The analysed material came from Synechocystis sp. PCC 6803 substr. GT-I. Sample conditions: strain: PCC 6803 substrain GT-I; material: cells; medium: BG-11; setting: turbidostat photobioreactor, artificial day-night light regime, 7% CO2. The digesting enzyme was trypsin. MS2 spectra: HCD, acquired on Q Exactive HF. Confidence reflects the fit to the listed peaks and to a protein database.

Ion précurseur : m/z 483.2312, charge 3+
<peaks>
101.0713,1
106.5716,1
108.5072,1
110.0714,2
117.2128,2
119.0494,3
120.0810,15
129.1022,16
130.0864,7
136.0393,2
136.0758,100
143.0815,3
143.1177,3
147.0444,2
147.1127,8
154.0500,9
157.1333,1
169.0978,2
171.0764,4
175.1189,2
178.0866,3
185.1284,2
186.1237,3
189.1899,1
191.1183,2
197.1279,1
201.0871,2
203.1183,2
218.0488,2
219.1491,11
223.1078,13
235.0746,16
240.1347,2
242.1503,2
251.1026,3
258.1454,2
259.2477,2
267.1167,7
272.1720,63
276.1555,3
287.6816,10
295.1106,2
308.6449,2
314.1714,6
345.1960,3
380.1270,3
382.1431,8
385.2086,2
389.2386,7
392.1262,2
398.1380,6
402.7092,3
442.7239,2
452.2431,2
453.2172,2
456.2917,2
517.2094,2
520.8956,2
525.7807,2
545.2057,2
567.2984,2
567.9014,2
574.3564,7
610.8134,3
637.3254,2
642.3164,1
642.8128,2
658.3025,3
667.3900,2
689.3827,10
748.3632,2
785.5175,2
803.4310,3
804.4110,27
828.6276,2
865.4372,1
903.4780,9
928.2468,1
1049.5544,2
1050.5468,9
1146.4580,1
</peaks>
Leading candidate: YSM(ox)FVN(deam)DGKIEK (almost certain, 99%)
Modifications: oxidation on M3 and deamidation on N6
Theoretical neutral mass: 1446.6701 Da
Bonds covered: 10 of 11
Protein match: Peroxiredoxin sll1621 (sll1621, P73728)
Protein positions: 133-144
Protein's organism: Synechocystis sp.
Order taken from the database: G8-K9
Marked peaks: 147.1127 y1, 276.1555 y2, 389.2386 y3, 574.3564 y5, 287.6816 y5^2, 689.3827 y6, 345.1960 y6^2, 804.4110 y7, 402.7092 y7^2, 903.4780 y8, 452.2431 y8^2, 1050.5468 y9, 525.7807 y9^2, 642.8128 y11^2, 251.1026 b2, 398.1380 b3, 545.2057 b4, 129.1022 y1-H2O, 130.0864 y1-NH3, 258.1454 y2-H2O, 610.8134 y11-CH4SO^2, 380.1270 b3-H2O, 223.1078 a2, 517.2094 a4, 186.1237 internal GK, 235.0746 internal SM(ox), 267.1167 internal M(ox)F-CO, 295.1106 internal M(ox)F, 382.1431 internal SM(ox)F, 120.0810 Imm-F, 136.0758 Imm-Y